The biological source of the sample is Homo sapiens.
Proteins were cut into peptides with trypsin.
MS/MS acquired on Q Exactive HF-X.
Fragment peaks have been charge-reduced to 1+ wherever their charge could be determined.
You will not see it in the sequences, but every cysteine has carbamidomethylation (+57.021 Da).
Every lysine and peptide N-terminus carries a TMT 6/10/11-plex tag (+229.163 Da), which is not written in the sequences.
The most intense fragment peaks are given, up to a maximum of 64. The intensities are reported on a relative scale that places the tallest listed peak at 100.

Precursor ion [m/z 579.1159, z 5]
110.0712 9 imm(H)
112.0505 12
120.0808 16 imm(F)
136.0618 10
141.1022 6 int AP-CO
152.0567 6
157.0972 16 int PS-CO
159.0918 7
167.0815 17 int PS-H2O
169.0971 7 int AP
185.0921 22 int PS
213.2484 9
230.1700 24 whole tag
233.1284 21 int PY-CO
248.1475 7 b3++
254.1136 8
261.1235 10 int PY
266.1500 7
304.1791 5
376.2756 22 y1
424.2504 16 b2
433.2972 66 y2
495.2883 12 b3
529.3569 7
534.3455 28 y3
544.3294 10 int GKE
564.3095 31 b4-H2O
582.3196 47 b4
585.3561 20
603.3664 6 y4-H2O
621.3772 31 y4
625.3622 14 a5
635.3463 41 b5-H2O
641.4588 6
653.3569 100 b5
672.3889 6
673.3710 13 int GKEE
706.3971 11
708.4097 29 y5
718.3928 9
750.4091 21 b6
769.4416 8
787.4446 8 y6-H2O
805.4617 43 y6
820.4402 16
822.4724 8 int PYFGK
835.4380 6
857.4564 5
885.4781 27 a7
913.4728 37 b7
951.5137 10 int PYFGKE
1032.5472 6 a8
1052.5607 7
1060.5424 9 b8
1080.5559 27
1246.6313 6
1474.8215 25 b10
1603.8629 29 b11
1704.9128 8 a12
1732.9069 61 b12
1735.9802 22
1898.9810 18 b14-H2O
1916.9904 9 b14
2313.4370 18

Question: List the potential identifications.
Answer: GHASAPYFGKEEPSVAPSSTGK [0.99]

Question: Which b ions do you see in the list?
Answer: b2, b3, b4, b5, b6, b7, b8, b10, b11, b12 and b14.

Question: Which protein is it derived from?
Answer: NADH dehydrogenase [ubiquinone] 1 alpha subcomplex assembly factor 2 (NDUFAF2, Q8N183), residues 131 to 152.

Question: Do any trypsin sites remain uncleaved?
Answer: 1, namely after K10.

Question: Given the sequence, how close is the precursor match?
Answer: Calculated m/z: 579.1159; error: -0.1 ppm.